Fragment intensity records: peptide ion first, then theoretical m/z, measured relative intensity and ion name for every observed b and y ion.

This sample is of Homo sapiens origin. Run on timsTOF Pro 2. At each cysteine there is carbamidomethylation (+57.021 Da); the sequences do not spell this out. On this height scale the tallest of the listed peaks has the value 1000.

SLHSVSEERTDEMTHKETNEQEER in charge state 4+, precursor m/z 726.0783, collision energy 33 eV
> 650.300 1000 y10^2+
> 740.357 531 b7
> 905.396 745 y7
> 1034.438 439 y8
> 1162.533 541 y9
> 1364.094 92 b23^2+

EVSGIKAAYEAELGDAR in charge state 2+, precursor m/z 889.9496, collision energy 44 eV
> 418.204 777 y4
> 660.331 602 y6
> 685.388 825 b7
> 731.368 1000 y7
> 756.425 524 b8
> 860.411 592 y8
> 1023.474 398 y9
> 1048.531 87 b10
> 1094.511 243 y10
> 1165.548 553 y11
> 1293.643 612 y12
> 1533.743 107 b15

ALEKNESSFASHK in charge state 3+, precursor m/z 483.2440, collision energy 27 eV
> 284.172 493 y2
> 295.158 1000 y5^2+
> 371.204 650 y3
> 386.695 743 b7^2+
> 442.241 357 y4
> 503.733 564 y9^2+
> 556.309 793 b5
> 567.781 900 y10^2+
> 589.309 650 y5
> 632.302 486 y11^2+
> 676.341 857 y6
> 685.352 571 b6
> 688.844 593 y12^2+
> 763.373 379 y7
> 772.384 471 b7
> 859.416 264 b8
> 892.416 636 y8
> 1006.459 493 y9
> 1006.484 664 b9
> 1134.554 386 y10

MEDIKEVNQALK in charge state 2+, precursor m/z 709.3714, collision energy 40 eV
> 260.197 257 y2
> 376.117 1000 b3
> 459.293 481 y4
> 489.201 209 b4
> 573.336 362 y5
> 617.296 281 b5
> 672.404 376 y6
> 746.339 419 b6
> 801.446 343 y7
> 845.407 114 b7
> 929.541 324 y8
> 959.450 414 b8
> 1042.625 176 y9
> 1157.652 276 y10
> 1158.546 252 b10
> 1271.630 171 b11
> 1286.695 305 y11

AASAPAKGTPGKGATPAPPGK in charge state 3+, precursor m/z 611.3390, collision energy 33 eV
> 301.151 412 b4
> 301.187 88 y3
> 398.222 529 y9^2+
> 398.240 794 y4
> 566.330 392 y6
> 682.370 245 b16^2+
> 682.388 539 y15^2+
> 717.889 353 b17^2+
> 717.907 1000 y16^2+
> 738.414 579 y8
> 755.405 490 b9
> 766.415 520 b18^2+
> 766.433 579 y17^2+
> 795.436 667 y9
> 801.952 647 y18^2+
> 845.468 863 y19^2+
> 1037.574 559 b12
> 1077.605 569 y12
> 1363.733 235 b16

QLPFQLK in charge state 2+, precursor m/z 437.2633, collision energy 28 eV
> 339.203 438 b3
> 486.271 449 b4
> 535.324 455 y4
> 614.330 421 b5
> 632.377 1000 y5
> 727.414 348 b6

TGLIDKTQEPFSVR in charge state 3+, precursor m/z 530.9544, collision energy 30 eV
> 272.160 220 b3
> 303.174 414 y5^2+
> 361.219 414 y3
> 500.271 267 b5
> 508.288 621 y4
> 546.296 418 y9^2+
> 603.809 547 y10^2+
> 605.341 504 y5
> 628.366 271 b6
> 660.351 1000 y11^2+
> 708.872 246 b13^2+
> 716.893 474 y12^2+
> 729.414 345 b7
> 734.383 289 y6
> 745.404 241 y13^2+
> 857.473 39 b8
> 862.442 328 y7
> 963.489 336 y8
> 986.515 39 b9
> 1091.584 271 y9
> 1206.611 302 y10